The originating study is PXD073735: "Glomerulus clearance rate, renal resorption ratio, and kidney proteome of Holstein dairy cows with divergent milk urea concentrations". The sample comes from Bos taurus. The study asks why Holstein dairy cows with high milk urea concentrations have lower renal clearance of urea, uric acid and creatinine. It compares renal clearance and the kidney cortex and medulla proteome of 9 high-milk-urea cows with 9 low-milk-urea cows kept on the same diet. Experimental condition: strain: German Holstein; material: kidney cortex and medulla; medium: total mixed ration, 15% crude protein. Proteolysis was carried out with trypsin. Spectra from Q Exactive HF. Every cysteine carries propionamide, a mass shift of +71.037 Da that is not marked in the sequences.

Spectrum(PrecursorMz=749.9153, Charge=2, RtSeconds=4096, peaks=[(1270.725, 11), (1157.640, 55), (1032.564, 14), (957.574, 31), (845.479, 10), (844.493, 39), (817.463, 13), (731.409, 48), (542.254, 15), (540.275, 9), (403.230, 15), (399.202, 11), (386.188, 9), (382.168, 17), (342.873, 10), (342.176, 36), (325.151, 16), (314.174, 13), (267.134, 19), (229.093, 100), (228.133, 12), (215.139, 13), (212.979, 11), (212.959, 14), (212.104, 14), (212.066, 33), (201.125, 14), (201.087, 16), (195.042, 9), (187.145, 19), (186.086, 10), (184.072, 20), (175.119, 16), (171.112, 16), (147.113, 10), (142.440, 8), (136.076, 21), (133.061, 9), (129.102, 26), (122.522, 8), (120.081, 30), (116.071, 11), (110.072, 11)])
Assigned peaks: 147.113 y1 +K, 403.230 y4 +NAA, 731.409 y7 +NTL, 844.493 y8 +I, 957.574 y9 +L, 1157.640 y11 +GE(me), 1270.725 y12 +L, 229.093 b2 +NN, 342.176 b3 +L, 399.202 b4 +G, 542.254 b5 +E(me), 129.102 y1-H2O, 201.125 y2-NH3, 212.066 b2-NH3, 325.151 b3-NH3, 382.168 b4-NH3, 171.112 int LG, 186.086 int NA, 187.145 int TL-CO, 201.087 int GE(me), 215.139 int TL, 228.133 int NL
Peptide call: NNLGE(me)LINTLNAAK
Conf.: 0.90
Not ruled out: none in contention
PTMs: methylation on E5; Formula: C64H111N19O22; Calculated monoisotopic mass: 1497.8151 Da; Precursor mass error: +0.6 ppm; Protein match: Triosephosphate isomerase (TPI1, Q5E956); Precursor neutral mass: 1497.816 Da; Stretches of unproven order: N8-L10, N11-A13